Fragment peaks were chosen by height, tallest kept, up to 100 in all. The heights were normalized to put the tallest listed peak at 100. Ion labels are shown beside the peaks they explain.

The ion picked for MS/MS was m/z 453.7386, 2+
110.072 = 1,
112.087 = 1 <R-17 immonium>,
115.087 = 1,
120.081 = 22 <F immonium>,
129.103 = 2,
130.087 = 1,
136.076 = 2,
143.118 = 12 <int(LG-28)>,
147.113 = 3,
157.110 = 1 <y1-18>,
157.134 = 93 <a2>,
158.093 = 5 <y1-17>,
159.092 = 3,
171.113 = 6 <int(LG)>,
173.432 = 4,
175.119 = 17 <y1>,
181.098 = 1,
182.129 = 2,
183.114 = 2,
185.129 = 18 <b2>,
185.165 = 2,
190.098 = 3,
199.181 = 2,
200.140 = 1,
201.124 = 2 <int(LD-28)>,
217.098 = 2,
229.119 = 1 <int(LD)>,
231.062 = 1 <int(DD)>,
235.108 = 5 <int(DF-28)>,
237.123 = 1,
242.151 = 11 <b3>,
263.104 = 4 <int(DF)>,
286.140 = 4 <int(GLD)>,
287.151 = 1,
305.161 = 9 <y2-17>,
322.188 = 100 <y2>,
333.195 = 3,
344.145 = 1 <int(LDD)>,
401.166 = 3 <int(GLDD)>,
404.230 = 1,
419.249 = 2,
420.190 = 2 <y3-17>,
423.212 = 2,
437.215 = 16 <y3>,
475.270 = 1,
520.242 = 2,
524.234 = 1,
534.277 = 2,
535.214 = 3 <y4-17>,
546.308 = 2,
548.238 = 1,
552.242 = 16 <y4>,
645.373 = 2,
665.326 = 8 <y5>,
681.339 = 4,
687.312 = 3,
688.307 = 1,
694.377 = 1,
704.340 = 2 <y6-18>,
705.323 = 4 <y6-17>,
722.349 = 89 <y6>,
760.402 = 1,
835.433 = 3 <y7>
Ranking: {"ALGLDDFR": 0.99}
Elemental formula: C40H63N11O13
Monoisotopic mass: 905.4607 Da
Error: +2.2 ppm
Explained intensity: 87%
Backbone bonds with an ion: 7 of 7
Observed mass: 905.463 Da
Order not shown by the fragments: none

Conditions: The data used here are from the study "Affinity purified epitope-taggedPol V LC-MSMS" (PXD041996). The specimen is from Arabidopsis thaliana. Sample details: strain: T87 cell line; material: cultured cells; genotype: stably expressing 3xFLAG-10xHis-NRPE1 and GFP; extract: anti-FLAG affinity purified Pol V complex; medium: JPL3 medium. The proteins were cleaved with trypsin. The measurements used Q Exactive as the mass spectrometer and HCD for fragmentation.